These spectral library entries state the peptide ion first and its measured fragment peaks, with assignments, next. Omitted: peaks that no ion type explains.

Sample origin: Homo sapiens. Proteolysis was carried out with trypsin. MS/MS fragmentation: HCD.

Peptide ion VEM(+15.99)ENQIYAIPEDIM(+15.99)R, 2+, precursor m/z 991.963
136.076;6 <imm(Y)>, 175.119;11 <y1>, 201.123;11 <a2>, 277.086;10 <int(EM(+15.99))>, 376.153;7 <b3>,
435.238;6 <y3>, 519.185;6 <int(M(+15.99)ENQ)>, 619.235;6 <b5>, 712.362;38 <y6-CH4SO>, 730.268;8 <b6-NH3>,
747.294;11 <b6>, 776.359;100 <y6>, 843.360;7 <b7-NH3>, 860.377;9 <b7>, 889.446;14 <y7>,
896.485;8 <y8-CH4SO>, 960.482;19 <y8>, 1059.547;19 <y9-CH4SO>, 1094.479;7 <b9>, 1123.545;30 <y9>,
1172.637;6 <y10-CH4SO>, 1236.628;9 <y10>
Confidence: secure, 99%

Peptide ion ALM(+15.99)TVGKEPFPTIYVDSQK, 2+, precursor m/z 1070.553
129.102;27 <y1-H2O>, 147.113;20 <y1>, 332.163;21 <b3>, 362.204;45 <y3>, 415.200;34 <b4-H2O>,
433.211;31 <b4>, 477.229;34 <y4>, 504.285;14 <a5>, 514.269;53 <b5-H2O>, 532.282;16 <b5>,
576.299;20 <y5>, 739.362;46 <y6>, 782.443;32 <b8-CH4SO>, 846.438;53 <b8>, 1038.556;98 <prec-CH4SO²⁺>,
1050.544;42 <y9>, 1061.549;21 <prec-H2O²⁺>, 1090.562;16 <b10>, 1294.669;100 <y11>, 1405.691;14 <y12-H2O>,
1423.712;30 <y12>, 1608.827;51 <y14>
Confidence: secure, 99%